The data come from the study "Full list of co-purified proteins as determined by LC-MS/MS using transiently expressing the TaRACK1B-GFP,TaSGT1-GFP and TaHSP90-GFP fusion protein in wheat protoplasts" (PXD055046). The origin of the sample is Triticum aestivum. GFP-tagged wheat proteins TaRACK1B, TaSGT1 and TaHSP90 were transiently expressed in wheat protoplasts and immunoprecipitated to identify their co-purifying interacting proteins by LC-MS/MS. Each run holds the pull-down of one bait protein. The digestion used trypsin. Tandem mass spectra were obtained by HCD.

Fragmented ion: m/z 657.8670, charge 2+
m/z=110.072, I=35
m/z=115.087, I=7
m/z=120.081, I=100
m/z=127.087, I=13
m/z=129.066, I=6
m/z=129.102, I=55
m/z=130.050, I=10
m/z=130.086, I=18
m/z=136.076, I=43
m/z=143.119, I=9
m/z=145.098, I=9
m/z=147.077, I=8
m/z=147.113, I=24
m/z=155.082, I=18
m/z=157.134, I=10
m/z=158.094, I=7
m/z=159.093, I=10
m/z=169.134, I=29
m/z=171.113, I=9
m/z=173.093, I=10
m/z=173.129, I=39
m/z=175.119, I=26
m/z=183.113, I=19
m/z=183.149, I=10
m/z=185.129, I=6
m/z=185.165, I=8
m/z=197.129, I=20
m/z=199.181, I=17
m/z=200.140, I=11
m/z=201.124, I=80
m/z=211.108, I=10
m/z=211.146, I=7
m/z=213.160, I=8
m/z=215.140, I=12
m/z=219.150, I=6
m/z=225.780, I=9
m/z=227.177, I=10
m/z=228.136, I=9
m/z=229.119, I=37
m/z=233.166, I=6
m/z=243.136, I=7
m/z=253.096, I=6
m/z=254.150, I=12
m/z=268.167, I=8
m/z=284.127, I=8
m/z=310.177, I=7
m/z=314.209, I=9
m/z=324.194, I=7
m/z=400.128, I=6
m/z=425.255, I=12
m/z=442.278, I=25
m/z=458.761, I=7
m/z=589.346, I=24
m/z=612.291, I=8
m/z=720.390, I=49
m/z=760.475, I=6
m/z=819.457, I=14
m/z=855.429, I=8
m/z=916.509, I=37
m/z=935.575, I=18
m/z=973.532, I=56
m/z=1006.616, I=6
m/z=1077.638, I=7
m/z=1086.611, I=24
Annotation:
175.119	y1 +R
442.278	y4 +PGL
589.346	y5 +F
720.390	y6 +M
819.457	y7 +V
916.509	y8 +P
458.761	y8²⁺
973.532	y9 +G
1086.611	y10 +L
229.119	b2 +EV
158.094	y1-NH3
425.255	y4-NH3
211.108	b2-H2O
324.194	b3-H2O
201.124	a2
314.209	a3
127.087	GP-CO internal
143.119	LG-CO internal
155.082	GP internal
169.134	PV-CO internal
171.113	LG internal
185.165	VL-CO internal
197.129	PV internal
213.160	VL internal
254.150	GPV internal
268.167	LGP internal
120.081	immonium F
Candidate peptides:
* EVLGPVMFPGLR (0.99)
Modifications: none
Chemical formula: C61H99N15O15S
Monoisotopic mass: 1313.7166 Da
Mass error: +2.2 ppm
Cleavages seen: 8 of 11
Observed mass: 1313.719 Da